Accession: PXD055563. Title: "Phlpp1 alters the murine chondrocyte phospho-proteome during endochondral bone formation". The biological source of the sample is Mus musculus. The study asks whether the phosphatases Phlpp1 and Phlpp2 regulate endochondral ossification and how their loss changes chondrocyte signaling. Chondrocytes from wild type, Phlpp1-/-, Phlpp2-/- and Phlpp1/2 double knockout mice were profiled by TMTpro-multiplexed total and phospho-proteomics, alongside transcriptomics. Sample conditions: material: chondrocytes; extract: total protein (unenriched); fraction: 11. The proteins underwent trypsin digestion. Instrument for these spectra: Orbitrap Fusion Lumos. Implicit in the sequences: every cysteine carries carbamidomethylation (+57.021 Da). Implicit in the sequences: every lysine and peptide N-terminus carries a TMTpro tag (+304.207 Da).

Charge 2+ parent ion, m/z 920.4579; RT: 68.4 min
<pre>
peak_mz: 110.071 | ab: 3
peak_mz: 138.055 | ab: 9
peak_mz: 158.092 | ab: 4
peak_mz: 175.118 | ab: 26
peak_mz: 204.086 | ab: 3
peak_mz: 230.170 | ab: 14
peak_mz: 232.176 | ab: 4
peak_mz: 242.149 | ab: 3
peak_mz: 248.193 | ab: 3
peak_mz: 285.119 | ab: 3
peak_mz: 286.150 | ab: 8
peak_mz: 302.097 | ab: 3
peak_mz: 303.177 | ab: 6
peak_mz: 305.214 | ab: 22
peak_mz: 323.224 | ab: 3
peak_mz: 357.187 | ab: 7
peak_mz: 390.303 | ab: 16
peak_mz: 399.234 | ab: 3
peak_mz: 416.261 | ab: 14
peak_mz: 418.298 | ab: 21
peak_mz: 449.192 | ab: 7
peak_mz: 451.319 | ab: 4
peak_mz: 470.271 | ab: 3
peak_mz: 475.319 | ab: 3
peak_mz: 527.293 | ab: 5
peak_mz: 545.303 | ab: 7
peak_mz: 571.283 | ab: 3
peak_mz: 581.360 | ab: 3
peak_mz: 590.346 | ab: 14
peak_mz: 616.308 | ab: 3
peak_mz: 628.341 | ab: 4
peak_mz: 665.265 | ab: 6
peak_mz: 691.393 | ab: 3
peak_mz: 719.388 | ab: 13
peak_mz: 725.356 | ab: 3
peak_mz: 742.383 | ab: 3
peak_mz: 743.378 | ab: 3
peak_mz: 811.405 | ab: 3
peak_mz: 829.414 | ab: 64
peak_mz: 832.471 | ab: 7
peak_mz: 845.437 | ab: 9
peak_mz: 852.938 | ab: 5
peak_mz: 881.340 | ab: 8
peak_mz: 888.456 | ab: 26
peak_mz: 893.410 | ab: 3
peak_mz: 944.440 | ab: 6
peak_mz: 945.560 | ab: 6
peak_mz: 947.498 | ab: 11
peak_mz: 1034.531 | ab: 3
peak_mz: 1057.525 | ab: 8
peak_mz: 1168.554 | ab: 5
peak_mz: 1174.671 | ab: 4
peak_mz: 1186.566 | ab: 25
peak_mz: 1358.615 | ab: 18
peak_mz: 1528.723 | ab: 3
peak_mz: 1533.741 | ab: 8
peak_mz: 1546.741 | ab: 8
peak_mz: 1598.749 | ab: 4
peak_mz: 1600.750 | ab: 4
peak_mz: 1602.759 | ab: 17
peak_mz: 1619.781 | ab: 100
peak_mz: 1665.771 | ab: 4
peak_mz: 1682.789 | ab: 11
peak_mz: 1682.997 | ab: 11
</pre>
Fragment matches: [(175.118, "y1 +R"), (303.177, "y2 +Q"), (416.261, "y3 +L"), (545.303, "y4 +E"), (893.410, "y7 +SNM(ox)"), (418.298, "b1 +I"), (475.319, "b2 +G"), (590.346, "b3 +D"), (719.388, "b4 +E"), (832.471, "b5 +L"), (947.498, "b6 +D"), (1034.531, "b7 +S"), (158.092, "y1-NH3"), (286.150, "y2-NH3"), (399.234, "y3-NH3"), (527.293, "y4-H2O"), (628.341, "y5-CH4SO"), (742.383, "y6-CH4SO"), (829.414, "y7-CH4SO"), (944.440, "y8-CH4SO"), (1057.525, "y9-CH4SO"), (1186.566, "y10-CH4SO"), (1358.615, "y12-CH4SO"), (390.303, "a1"), (691.393, "a4"), (888.456, "precursor-CH4SO^2+"), (302.097, "GDE internal"), (305.214, "whole tag")]
Best candidate: IGDELDSNM(ox)ELQR (99%)
Theoretical neutral mass: 1838.9005 Da | Intensity explained: 54% | Backbone bonds with an ion: 11 of 12 | Taxon: Mus musculus | Precursor neutral mass: 1838.901 Da | Residues whose order the peaks leave open: N8-M9